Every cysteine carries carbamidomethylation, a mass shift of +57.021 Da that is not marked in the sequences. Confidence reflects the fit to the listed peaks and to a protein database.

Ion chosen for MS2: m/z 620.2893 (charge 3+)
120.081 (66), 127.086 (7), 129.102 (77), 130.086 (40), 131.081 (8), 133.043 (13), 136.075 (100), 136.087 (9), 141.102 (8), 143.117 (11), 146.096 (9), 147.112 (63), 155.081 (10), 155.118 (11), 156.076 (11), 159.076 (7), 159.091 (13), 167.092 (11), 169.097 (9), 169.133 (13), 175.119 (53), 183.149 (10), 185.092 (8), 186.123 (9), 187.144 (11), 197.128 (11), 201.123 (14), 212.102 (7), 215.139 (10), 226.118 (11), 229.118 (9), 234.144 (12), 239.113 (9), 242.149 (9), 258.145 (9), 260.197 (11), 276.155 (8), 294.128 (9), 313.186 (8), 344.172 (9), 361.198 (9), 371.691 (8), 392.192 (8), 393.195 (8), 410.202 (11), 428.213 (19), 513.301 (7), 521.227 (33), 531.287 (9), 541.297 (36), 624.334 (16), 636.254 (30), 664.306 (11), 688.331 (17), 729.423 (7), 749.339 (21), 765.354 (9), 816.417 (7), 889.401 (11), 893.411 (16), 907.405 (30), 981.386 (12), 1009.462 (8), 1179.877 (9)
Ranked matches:
  (+26.02)-KGTDIM(+15.99)YTGTLDCWR, weak
Fragment annotation: 133.043: Imm-C(cam) | 136.075: Imm-Y | 155.118: b1 | 159.091: Imm-W | 175.119: y1 | 313.186: b3 | 344.172: y2-NH3 | 361.198: y2 | 410.202: b4-H2O | 428.213: b4 | 513.301: a5 | 521.227: y3 | 541.297: b5 | 624.334: b6-CH4SO | 636.254: y4 | 688.331: b6 | 749.339: y5 | 889.401: y7-H2O | 907.405: y7 | 1009.462: b9

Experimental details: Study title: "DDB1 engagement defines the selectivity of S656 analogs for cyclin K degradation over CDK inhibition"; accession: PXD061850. organism=Homo sapiens. The proteins had been digested by trypsin. Acquired on Q Exactive HF with HCD.